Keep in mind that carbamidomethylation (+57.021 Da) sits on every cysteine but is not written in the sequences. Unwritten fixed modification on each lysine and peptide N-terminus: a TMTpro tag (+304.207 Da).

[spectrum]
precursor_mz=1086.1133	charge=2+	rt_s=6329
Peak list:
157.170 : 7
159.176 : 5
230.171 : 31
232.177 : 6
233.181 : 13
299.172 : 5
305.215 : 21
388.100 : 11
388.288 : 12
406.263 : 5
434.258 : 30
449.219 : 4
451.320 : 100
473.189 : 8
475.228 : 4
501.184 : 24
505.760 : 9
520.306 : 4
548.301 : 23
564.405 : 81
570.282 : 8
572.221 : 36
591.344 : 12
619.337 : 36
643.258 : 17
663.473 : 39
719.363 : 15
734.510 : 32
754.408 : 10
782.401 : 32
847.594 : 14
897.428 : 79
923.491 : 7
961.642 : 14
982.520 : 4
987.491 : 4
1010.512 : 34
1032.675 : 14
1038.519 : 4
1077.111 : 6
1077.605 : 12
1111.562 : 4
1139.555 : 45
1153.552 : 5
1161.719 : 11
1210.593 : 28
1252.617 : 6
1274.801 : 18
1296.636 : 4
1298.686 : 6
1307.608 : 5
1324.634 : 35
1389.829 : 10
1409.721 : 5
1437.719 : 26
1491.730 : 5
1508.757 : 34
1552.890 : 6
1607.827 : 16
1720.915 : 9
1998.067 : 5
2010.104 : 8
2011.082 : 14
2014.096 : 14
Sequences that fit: {"ENAYDLEANLAVLK": "99%"}
Modified residues: only the fixed ones
Calculated monoisotopic mass: 2170.2131 Da
Error: -0.5 ppm
Cleavages seen: 13 of 13
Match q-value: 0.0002
Taxon: Homo sapiens
Measured neutral mass: 2170.212 Da
Marked peaks: 451.320: y1+, 564.405: y2+, 663.473: y3+, 734.510: y4+, 847.594: y5+, 961.642: y6+, 1032.675: y7+, 1161.719: y8+, 1274.801: y9+, 1389.829: y10+, 1552.890: y11+, 434.258: b1+, 548.301: b2+, 619.337: b3+, 782.401: b4+, 897.428: b5+, 1010.512: b6+, 1139.555: b7+, 1210.593: b8+, 1324.634: b9+, 1437.719: b10+, 1508.757: b11+, 1607.827: b12+, 1720.915: b13+, 1307.608: b9-NH3+, 1491.730: b11-NH3+, 406.263: a1+, 520.306: a2+, 591.344: a3+, 754.408: a4+, 982.520: a6+, 1111.562: a7+, 1296.636: a9+, 1409.721: a10+, 1077.111: precursor-H2O++, 1077.605: precursor-NH3++, 299.172: ANL internal, 305.215: cleaved tag

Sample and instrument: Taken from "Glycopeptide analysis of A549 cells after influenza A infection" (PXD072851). For digestion, trypsin was used. MS2 fragmentation method: HCD.